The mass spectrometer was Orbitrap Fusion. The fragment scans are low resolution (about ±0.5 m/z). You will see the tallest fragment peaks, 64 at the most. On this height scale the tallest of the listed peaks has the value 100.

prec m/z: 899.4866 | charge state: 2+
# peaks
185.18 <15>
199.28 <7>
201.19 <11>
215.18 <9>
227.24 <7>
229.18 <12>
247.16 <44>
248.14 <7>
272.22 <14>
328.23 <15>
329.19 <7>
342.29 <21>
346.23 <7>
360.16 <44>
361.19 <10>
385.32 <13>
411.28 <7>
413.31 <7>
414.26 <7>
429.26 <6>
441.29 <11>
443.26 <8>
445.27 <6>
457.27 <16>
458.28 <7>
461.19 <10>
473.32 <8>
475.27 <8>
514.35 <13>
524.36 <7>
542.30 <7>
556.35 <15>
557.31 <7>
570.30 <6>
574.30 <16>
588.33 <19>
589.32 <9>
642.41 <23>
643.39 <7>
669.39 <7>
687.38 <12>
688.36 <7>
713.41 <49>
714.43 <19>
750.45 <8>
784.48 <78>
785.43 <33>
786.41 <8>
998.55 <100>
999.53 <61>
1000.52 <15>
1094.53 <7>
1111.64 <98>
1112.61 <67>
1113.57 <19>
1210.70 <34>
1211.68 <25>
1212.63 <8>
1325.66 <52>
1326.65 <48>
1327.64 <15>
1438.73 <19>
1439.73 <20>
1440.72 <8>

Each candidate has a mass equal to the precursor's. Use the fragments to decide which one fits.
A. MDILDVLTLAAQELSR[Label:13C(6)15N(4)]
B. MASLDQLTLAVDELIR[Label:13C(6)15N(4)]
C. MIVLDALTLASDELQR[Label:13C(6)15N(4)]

Result: A, MDILDVLTLAAQELSR[Label:13C(6)15N(4)].

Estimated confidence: 99%
Fragment ions: 998.55 y9, 1111.64 y10, 784.48 y7, 1112.61 y10 iso1, 999.53 y9 iso1, 1325.66 y12, 713.41 y6, 1326.65 y12 iso1, 247.16 b2, 360.16 b3, 1210.70 y11, 785.43 y7 iso1, 1211.68 y11 iso1, 642.41 y5, 342.29 b3-H2O, 1439.73 y13 iso1, 588.33 b5, 714.43 y6 iso1, 1438.73 y13, 556.35 y10++, 185.18 y1, 272.22 y2, 385.32 y3, 514.35 y4, 687.38 b6, 229.18 b2-H2O, 361.19 b3 iso1, 589.32 b5 iso1, 473.32 b4, 643.39 y5 iso1, 669.39 b6-H2O, 1094.53 y10-NH3, 688.36 b6 iso1, 570.30 b5-H2O, 445.27 a4